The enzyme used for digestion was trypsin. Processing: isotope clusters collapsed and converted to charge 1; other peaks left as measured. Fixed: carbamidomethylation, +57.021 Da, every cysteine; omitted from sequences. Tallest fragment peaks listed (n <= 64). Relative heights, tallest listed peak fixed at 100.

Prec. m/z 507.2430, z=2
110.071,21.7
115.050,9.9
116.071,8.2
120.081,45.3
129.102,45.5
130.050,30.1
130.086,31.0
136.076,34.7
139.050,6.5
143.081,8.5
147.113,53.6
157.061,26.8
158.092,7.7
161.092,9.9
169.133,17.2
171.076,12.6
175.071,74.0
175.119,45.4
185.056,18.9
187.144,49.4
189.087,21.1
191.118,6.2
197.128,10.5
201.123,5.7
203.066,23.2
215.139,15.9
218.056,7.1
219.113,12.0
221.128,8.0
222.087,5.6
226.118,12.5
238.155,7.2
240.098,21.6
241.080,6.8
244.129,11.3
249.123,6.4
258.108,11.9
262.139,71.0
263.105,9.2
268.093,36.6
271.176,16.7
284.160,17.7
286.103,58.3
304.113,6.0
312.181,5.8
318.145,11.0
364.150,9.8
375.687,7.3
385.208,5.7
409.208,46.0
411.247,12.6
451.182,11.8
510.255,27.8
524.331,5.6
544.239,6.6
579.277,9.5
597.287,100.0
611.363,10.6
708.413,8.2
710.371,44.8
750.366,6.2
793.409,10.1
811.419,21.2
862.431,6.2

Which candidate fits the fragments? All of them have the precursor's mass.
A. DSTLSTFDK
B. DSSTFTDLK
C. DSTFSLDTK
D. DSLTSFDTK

Best fit: A
How many b and y ions match? 9 for A, 3 for B, 6 for C and 5 for D.

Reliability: 0.99
What each peak is:
120.081 Imm-F
129.102 y1-H2O
130.086 y1-NH3
147.113 y1
161.092 int ST-CO
171.076 int ST-H2O
175.071 a2
185.056 b2-H2O
187.144 int TL-CO
189.087 int ST
197.128 int TL-H2O
201.123 int LS
203.066 b2
215.139 int TL
221.128 int TF-CO
244.129 y2-H2O
249.123 int TF
262.139 y2
263.105 int FD
286.103 b3-H2O
304.113 b3
364.150 int TFD
409.208 y3
451.182 int STFD
510.255 y4
579.277 y5-H2O
597.287 y5
710.371 y6
793.409 y7-H2O
811.419 y7